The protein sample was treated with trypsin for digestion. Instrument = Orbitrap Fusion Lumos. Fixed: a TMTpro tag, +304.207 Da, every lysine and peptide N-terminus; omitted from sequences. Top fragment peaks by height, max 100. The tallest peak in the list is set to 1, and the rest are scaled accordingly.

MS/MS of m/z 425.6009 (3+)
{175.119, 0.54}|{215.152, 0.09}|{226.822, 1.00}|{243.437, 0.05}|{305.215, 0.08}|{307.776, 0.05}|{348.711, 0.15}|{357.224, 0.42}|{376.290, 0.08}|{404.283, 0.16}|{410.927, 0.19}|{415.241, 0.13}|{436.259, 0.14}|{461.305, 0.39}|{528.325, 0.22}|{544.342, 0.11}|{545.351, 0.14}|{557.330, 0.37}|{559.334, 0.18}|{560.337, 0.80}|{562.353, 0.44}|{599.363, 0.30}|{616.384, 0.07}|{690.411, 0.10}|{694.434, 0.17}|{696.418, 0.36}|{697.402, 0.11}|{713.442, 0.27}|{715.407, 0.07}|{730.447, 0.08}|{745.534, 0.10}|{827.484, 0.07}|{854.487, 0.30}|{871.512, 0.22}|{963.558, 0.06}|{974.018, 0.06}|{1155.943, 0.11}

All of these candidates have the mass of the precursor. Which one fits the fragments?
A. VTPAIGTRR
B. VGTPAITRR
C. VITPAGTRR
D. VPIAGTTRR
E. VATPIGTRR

Answer: B
Count the b and y ions that match: 4 for A, 11 for B, 5 for C, 4 for D and 4 for E.

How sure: near certain
Peaks accounted for: 175.119 -> y1, 305.215 -> tag ion, 348.711 -> y6-17^2+, 357.224 -> y6^2+, 376.290 -> a1, 404.283 -> b1, 415.241 -> y3-17, 436.259 -> y8^2+, 461.305 -> b2, 528.325 -> y4-17, 544.342 -> b3-18, 545.351 -> y4, 562.353 -> b3, 599.363 -> y5-17, 616.384 -> y5, 696.418 -> y6-17, 713.442 -> y6, 730.447 -> b5, 854.487 -> y8-17, 871.512 -> y8